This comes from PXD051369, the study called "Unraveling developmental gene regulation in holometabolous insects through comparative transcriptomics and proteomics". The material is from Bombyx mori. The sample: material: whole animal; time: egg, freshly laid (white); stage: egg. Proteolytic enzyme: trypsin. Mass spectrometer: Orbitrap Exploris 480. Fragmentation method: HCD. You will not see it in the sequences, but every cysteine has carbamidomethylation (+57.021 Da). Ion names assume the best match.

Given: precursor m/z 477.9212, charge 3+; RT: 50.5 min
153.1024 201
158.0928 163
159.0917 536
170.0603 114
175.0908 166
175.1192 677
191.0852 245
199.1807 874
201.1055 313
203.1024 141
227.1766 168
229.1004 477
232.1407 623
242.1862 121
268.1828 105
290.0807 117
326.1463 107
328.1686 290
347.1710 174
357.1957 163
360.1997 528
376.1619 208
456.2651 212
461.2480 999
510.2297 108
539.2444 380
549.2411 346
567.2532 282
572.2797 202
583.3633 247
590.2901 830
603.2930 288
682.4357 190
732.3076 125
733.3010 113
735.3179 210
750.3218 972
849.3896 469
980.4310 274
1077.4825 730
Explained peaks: 175.12 (y1), 360.20 (y3), 461.25 (y4), 590.29 (y5), 750.32 (y6), 849.39 (y7), 980.43 (y8), 1077.48 (y9), 539.24 (y9++), 603.29 (y10++), 227.18 (b2), 583.36 (b5), 682.44 (b6), 158.09 (y1-NH3), 572.28 (y5-H2O), 732.31 (y6-H2O), 733.30 (y6-NH3), 199.18 (a2), 201.11 (internal-PM-CO), 229.10 (internal-PM), 242.19 (internal-LK), 290.08 (internal-CE), 328.17 (internal-PMV), 357.20 (internal-KPM), 456.27 (internal-KPMV)
Rank 1: LLKPMVCETGQR
Confidence: 99%
Molecular formula: C60H106N18O18S2
Calculated monoisotopic mass: 1430.7374 Da
Precursor error: +3.1 ppm
Matched intensity: 74%
Bonds covered: 9 of 11
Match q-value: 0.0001
Source protein: Elongation factor Tu (692807, Q2F6A6)
Neutral mass: 1430.742 Da
Order not fixed by the main ion series: G10-Q11